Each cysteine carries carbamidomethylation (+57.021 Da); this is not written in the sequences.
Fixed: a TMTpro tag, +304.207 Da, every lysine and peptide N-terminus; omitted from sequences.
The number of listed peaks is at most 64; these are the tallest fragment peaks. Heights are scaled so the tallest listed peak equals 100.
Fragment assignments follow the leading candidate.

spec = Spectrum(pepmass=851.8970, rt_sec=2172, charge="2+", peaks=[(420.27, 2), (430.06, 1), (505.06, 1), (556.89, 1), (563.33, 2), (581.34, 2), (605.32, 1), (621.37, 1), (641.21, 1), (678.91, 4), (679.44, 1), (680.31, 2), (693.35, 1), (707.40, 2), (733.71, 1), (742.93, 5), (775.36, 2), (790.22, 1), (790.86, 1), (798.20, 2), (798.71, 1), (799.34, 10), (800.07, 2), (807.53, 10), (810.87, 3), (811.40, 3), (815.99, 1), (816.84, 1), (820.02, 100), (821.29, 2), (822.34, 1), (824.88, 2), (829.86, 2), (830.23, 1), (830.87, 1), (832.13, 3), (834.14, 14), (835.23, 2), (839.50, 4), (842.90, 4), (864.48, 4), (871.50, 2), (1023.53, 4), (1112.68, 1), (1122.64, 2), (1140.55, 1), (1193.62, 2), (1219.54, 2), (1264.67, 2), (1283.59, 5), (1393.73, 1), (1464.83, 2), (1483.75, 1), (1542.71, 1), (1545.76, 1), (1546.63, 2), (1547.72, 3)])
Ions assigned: 839.50 y7 | 1283.59 y12 | 420.27 b1 +D | 864.48 b6 | 821.29 y7-18 | 1023.53 y9-18 | 842.90 precursor-18(2+)
Potential peptides:
#1 DANGSDM[+15.9949]ESSTLR, probability 0.90
Modified residues: oxidation on M7; Share of listed intensity explained: 10%; Bond coverage: 2 of 12; Neutral mass: 1701.779 Da; Order not shown by the fragments: A2-D6, M7-R13

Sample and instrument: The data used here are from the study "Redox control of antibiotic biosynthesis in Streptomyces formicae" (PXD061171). The origin of the sample is Streptomyces formicae. Recorded for this sample: material: whole-cell biomass; medium: SFM agar; time: 5 days growth. Proteolysis: trypsin. The instrument was Orbitrap Eclipse, and the fragmentation method was CID. Fragment masses are of low resolution, good to about 0.5 m/z.